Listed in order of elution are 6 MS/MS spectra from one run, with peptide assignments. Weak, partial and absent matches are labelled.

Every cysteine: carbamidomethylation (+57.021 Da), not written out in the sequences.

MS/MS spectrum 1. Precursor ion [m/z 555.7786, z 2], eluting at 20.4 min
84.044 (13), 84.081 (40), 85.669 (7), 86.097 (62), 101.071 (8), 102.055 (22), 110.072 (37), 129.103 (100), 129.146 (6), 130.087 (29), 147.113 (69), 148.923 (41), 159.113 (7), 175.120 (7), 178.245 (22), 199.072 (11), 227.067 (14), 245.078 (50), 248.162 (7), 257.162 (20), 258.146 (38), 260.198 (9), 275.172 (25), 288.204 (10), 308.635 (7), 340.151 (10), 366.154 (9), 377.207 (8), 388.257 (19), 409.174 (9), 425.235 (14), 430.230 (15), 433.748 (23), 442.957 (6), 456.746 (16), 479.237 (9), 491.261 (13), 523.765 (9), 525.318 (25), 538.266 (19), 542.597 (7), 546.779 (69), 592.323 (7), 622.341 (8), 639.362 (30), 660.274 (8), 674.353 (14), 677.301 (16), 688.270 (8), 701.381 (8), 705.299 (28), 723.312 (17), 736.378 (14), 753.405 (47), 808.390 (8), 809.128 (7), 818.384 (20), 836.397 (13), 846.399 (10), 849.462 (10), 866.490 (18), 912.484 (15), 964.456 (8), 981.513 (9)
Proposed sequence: EDLNNHLQK
Chance of being right: 99%
Precursor error: -3.5 ppm
Cleavages seen: 8 of 8
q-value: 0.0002
Neutral mass: 1109.543 Da
Order not shown by the fragments: none
Annotation:
84.044 (13) [immonium E-18], 84.081 (40) [immonium K-17], 85.669 (7) [unknown], 86.097 (62) [immonium L/I], 101.071 (8) [immonium Q], 102.055 (22) [a1], 110.072 (37) [immonium H], 129.103 (100) [y1-18], 129.146 (6) [unknown], 130.087 (29) [y1-17], 147.113 (69) [y1], 148.923 (41) [unknown], 159.113 (7) [unknown], 175.120 (7) [unknown], 178.245 (22) [unknown], 199.072 (11) [unknown], 227.067 (14) [b2-18], 245.078 (50) [b2], 248.162 (7) [unknown], 257.162 (20) [y2-18], 258.146 (38) [y2-17], 260.198 (9) [unknown], 275.172 (25) [y2], 288.204 (10) [unknown], 308.635 (7) [unknown], 340.151 (10) [b3-18], 366.154 (9) [internal-NNH], 377.207 (8) [y6^2], 388.257 (19) [y3], 409.174 (9) [unknown], 425.235 (14) [y7-17^2], 430.230 (15) [unknown], 433.748 (23) [y7^2], 442.957 (6) [unknown], 456.746 (16) [unknown], 479.237 (9) [internal-LNNH], 491.261 (13) [y8^2], 523.765 (9) [unknown], 525.318 (25) [y4], 538.266 (19) [unknown], 542.597 (7) [unknown], 546.779 (69) [precursor-18^2], 592.323 (7) [unknown], 622.341 (8) [y5-17], 639.362 (30) [y5], 660.274 (8) [unknown], 674.353 (14) [unknown], 677.301 (16) [unknown], 688.270 (8) [unknown], 701.381 (8) [unknown], 705.299 (28) [b6-18], 723.312 (17) [b6], 736.378 (14) [y6-17], 753.405 (47) [y6], 808.390 (8) [unknown], 809.128 (7) [unknown], 818.384 (20) [b7-18], 836.397 (13) [b7], 846.399 (10) [unknown], 849.462 (10) [y7-17], 866.490 (18) [y7], 912.484 (15) [unknown], 964.456 (8) [b8], 981.513 (9) [y8]

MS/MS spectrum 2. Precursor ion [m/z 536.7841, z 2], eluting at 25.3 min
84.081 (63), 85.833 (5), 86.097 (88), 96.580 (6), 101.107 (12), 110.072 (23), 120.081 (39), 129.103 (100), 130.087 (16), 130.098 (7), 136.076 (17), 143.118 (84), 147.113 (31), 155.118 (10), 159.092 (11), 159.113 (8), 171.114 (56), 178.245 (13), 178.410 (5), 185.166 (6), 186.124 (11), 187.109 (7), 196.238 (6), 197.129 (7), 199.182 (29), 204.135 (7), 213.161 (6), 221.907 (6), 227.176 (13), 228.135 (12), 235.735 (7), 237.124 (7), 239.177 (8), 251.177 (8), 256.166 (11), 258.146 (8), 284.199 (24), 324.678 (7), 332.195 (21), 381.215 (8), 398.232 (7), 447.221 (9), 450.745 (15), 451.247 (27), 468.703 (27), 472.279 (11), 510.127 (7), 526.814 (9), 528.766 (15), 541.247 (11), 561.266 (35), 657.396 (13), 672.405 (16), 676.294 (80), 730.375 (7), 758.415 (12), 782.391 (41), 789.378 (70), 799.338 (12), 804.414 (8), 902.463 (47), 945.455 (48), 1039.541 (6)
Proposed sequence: AVIIDNN[Deamidated]GQK
Chance of being right: 98%
Precursor error: -2.2 ppm
Cleavages seen: 7 of 9
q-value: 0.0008
Neutral mass: 1071.554 Da
Order not shown by the fragments: A1-V2, G8-Q9
Annotation:
84.081 (63) [immonium K-17], 85.833 (5) [unknown], 86.097 (88) [immonium L/I], 96.580 (6) [unknown], 101.107 (12) [immonium K], 110.072 (23) [unknown], 120.081 (39) [unknown], 129.103 (100) [y1-18], 130.087 (16) [y1-17], 130.098 (7) [unknown], 136.076 (17) [unknown], 143.118 (84) [a2], 147.113 (31) [y1], 155.118 (10) [unknown], 159.092 (11) [unknown], 159.113 (8) [unknown], 171.114 (56) [b2], 178.245 (13) [unknown], 178.410 (5) [unknown], 185.166 (6) [internal-VI-28], 186.124 (11) [unknown], 187.109 (7) [unknown], 196.238 (6) [unknown], 197.129 (7) [unknown], 199.182 (29) [internal-II-28], 204.135 (7) [unknown], 213.161 (6) [internal-VI], 221.907 (6) [unknown], 227.176 (13) [internal-II], 228.135 (12) [unknown], 235.735 (7) [unknown], 237.124 (7) [unknown], 239.177 (8) [unknown], 251.177 (8) [unknown], 256.166 (11) [unknown], 258.146 (8) [y2-17], 284.199 (24) [b3], 324.678 (7) [unknown], 332.195 (21) [y3], 381.215 (8) [unknown], 398.232 (7) [unknown], 447.221 (9) [y4], 450.745 (15) [unknown], 451.247 (27) [unknown], 468.703 (27) [unknown], 472.279 (11) [unknown], 510.127 (7) [unknown], 526.814 (9) [unknown], 528.766 (15) [unknown], 541.247 (11) [unknown], 561.266 (35) [y5], 657.396 (13) [unknown], 672.405 (16) [unknown], 676.294 (80) [y6], 730.375 (7) [unknown], 758.415 (12) [unknown], 782.391 (41) [unknown], 789.378 (70) [y7], 799.338 (12) [unknown], 804.414 (8) [unknown], 902.463 (47) [y8], 945.455 (48) [unknown], 1039.541 (6) [unknown]

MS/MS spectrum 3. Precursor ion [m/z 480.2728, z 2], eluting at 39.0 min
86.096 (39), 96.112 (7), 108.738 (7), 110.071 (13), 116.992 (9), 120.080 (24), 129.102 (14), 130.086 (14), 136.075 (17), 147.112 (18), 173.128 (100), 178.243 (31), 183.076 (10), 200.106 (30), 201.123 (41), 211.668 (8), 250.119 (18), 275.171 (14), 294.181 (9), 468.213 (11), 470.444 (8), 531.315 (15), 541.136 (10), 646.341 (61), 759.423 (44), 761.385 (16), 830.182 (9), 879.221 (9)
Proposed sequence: SLIDE[Methyl]LGAK
Chance of being right: 85%
Precursor error: -2.6 ppm
Cleavages seen: 5 of 8
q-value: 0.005
Neutral mass: 958.531 Da
Order not shown by the fragments: S1-L2, E5-L6, G7-A8
Annotation:
86.096 (39) [immonium L/I], 96.112 (7) [unknown], 108.738 (7) [unknown], 110.071 (13) [unknown], 116.992 (9) [unknown], 120.080 (24) [unknown], 129.102 (14) [y1-18], 130.086 (14) [y1-17], 136.075 (17) [unknown], 147.112 (18) [y1], 173.128 (100) [a2], 178.243 (31) [unknown], 183.076 (10) [unknown], 200.106 (30) [unknown], 201.123 (41) [b2], 211.668 (8) [unknown], 250.119 (18) [unknown], 275.171 (14) [y3], 294.181 (9) [unknown], 468.213 (11) [unknown], 470.444 (8) [unknown], 531.315 (15) [y5], 541.136 (10) [unknown], 646.341 (61) [y6], 759.423 (44) [y7], 761.385 (16) [unknown], 830.182 (9) [unknown], 879.221 (9) [unknown]

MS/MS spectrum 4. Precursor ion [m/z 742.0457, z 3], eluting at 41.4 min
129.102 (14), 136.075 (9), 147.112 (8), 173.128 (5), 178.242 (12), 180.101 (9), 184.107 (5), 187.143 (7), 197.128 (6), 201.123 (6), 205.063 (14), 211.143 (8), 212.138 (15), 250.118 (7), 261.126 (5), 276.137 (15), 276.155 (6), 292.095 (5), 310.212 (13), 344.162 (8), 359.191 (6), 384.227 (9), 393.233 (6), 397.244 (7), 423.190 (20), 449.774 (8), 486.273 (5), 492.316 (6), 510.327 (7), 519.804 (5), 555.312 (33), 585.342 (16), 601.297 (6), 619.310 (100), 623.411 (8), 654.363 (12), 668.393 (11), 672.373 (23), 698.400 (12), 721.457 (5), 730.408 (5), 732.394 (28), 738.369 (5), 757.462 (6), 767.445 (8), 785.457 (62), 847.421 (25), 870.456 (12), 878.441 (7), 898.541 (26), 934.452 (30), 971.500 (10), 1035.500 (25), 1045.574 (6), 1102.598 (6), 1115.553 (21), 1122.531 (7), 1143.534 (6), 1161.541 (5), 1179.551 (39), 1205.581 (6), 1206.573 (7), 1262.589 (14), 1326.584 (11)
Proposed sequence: M[Dioxidation]KPLVSIIMGSTSDLPVM[Oxidation]EK
Chance of being right: 40%
Other contenders: MKPLVSIIM[Dioxidation]GSTSDLPVM[Oxidation]EK, probability 35%
Too few site-determining ions to place the modification firmly.
Neutral mass: 2223.115 Da
Annotation, taking the likeliest candidate:
129.102 (14) [y1-18], 136.075 (9) [unknown], 147.112 (8) [y1], 173.128 (5) [unknown], 178.242 (12) [unknown], 180.101 (9) [unknown], 184.107 (5) [unknown], 187.143 (7) [unknown], 197.128 (6) [unknown], 201.123 (6) [unknown], 205.063 (14) [unknown], 211.143 (8) [unknown], 212.138 (15) [unknown], 250.118 (7) [unknown], 261.126 (5) [unknown], 276.137 (15) [unknown], 276.155 (6) [y2], 292.095 (5) [unknown], 310.212 (13) [internal-PLV], 344.162 (8) [internal-PVM[Oxidation]], 359.191 (6) [y3-64], 384.227 (9) [unknown], 393.233 (6) [unknown], 397.244 (7) [internal-PLVS], 423.190 (20) [y3], 449.774 (8) [unknown], 486.273 (5) [unknown], 492.316 (6) [unknown], 510.327 (7) [internal-PLVSI], 519.804 (5) [unknown], 555.312 (33) [y5-64], 585.342 (16) [unknown], 601.297 (6) [y5-18], 619.310 (100) [y5], 623.411 (8) [internal-PLVSII], 654.363 (12) [unknown], 668.393 (11) [y6-64], 672.373 (23) [unknown], 698.400 (12) [unknown], 721.457 (5) [unknown], 730.408 (5) [unknown], 732.394 (28) [y6], 738.369 (5) [unknown], 757.462 (6) [unknown], 767.445 (8) [unknown], 785.457 (62) [unknown], 847.421 (25) [y7], 870.456 (12) [y8-64], 878.441 (7) [unknown], 898.541 (26) [unknown], 934.452 (30) [y8], 971.500 (10) [y9-64], 1035.500 (25) [y9], 1045.574 (6) [b9], 1102.598 (6) [b10], 1115.553 (21) [y11-64], 1122.531 (7) [y10], 1143.534 (6) [unknown], 1161.541 (5) [y11-18], 1179.551 (39) [y11], 1205.581 (6) [unknown], 1206.573 (7) [unknown], 1262.589 (14) [unknown], 1326.584 (11) [unknown]

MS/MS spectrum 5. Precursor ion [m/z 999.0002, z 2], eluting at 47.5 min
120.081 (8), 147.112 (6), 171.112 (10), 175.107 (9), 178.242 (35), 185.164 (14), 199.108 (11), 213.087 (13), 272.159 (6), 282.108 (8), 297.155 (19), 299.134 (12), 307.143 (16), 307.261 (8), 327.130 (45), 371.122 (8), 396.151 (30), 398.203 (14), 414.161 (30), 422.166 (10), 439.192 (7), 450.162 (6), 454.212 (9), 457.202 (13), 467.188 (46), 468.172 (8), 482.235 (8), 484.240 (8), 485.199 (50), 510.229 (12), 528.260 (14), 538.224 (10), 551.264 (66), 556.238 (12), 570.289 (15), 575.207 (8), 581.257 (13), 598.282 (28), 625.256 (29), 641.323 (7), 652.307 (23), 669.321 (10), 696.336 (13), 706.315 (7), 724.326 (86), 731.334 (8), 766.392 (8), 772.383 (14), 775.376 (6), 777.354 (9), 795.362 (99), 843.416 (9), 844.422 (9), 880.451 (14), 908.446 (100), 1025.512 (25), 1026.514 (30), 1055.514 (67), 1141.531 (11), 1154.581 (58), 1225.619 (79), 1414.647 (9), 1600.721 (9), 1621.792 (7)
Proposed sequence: AAETHDVAIFVAPDNSAIVG
Chance of being right: 90%
Precursor error: -2.2 ppm
Cleavages seen: 9 of 19
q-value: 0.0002
Neutral mass: 1995.986 Da
Order not shown by the fragments: A1-H5, P13-I18, V19-G20
Annotation:
120.081 (8) [immonium F], 147.112 (6) [unknown], 171.112 (10) [internal-VA], 175.107 (9) [y2], 178.242 (35) [unknown], 185.164 (14) [unknown], 199.108 (11) [unknown], 213.087 (13) [internal-PD], 272.159 (6) [internal-SAI], 282.108 (8) [unknown], 297.155 (19) [unknown], 299.134 (12) [unknown], 307.143 (16) [unknown], 307.261 (8) [unknown], 327.130 (45) [internal-PDN], 371.122 (8) [unknown], 396.151 (30) [unknown], 398.203 (14) [unknown], 414.161 (30) [internal-PDNS], 422.166 (10) [unknown], 439.192 (7) [internal-AETH], 450.162 (6) [unknown], 454.212 (9) [unknown], 457.202 (13) [unknown], 467.188 (46) [unknown], 468.172 (8) [unknown], 482.235 (8) [a5], 484.240 (8) [unknown], 485.199 (50) [internal-PDNSA], 510.229 (12) [b5], 528.260 (14) [b10^2], 538.224 (10) [unknown], 551.264 (66) [unknown], 556.238 (12) [unknown], 570.289 (15) [unknown], 575.207 (8) [unknown], 581.257 (13) [unknown], 598.282 (28) [internal-PDNSAI], 625.256 (29) [b6], 641.323 (7) [unknown], 652.307 (23) [unknown], 669.321 (10) [unknown], 696.336 (13) [unknown], 706.315 (7) [b7-18], 724.326 (86) [b7], 731.334 (8) [unknown], 766.392 (8) [unknown], 772.383 (14) [y8], 775.376 (6) [unknown], 777.354 (9) [b8-18], 795.362 (99) [b8], 843.416 (9) [y9], 844.422 (9) [y9 M+1], 880.451 (14) [a9], 908.446 (100) [b9], 1025.512 (25) [unknown], 1026.514 (30) [unknown], 1055.514 (67) [b10], 1141.531 (11) [unknown], 1154.581 (58) [b11], 1225.619 (79) [b12], 1414.647 (9) [unknown], 1600.721 (9) [unknown], 1621.792 (7) [unknown]

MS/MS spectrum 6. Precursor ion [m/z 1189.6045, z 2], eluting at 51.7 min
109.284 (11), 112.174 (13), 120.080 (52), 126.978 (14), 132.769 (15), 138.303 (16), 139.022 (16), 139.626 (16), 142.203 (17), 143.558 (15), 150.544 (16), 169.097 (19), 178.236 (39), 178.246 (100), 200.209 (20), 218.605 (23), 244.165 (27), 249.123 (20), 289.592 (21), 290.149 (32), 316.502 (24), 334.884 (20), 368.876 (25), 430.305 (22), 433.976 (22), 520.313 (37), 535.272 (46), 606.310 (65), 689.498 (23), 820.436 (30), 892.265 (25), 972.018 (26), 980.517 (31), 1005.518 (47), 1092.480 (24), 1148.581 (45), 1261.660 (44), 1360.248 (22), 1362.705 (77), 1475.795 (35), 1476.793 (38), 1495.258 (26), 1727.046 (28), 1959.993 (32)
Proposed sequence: unidentified
Neutral mass: 2377.194 Da

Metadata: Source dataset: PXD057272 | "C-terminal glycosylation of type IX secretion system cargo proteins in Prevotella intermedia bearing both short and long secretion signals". Derived from Prevotella intermedia ATCC 25611 = DSM 20706. For digestion, trypsin was used. Instrument: Orbitrap Fusion Lumos, HCD.